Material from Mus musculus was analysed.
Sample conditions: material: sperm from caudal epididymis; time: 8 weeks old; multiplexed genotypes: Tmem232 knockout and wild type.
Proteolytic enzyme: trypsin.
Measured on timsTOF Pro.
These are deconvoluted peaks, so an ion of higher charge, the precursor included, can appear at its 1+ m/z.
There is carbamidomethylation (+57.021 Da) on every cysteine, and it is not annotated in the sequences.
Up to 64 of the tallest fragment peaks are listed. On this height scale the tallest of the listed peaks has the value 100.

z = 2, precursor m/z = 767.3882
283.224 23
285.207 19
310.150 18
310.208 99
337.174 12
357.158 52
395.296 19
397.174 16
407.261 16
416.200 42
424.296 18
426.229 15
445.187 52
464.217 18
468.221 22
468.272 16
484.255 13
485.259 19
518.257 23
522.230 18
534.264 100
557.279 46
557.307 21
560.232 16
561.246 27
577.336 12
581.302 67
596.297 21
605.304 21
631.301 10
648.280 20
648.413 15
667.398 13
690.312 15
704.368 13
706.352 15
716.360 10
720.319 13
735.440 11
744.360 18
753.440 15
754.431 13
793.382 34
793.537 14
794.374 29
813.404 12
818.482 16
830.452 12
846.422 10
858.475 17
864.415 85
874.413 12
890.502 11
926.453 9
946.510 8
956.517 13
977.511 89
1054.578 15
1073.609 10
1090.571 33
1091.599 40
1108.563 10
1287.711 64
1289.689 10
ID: SCPVLIASTAHYSK
Certainty: high
Modified residues: only the fixed ones | Calculated monoisotopic mass: 1532.7657 Da | Matched intensity: 32% | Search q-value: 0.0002 | Protein's organism: Mus musculus | Neutral mass: 1532.762 Da
Labelled peaks:
534.264	y4
977.511	y9
864.415	y8
357.158	int(CPV)
557.279	b5
793.382	y7
1090.571	y10
605.304	y5
310.150	int(TAH)
706.352	y6
846.422	y8-H2O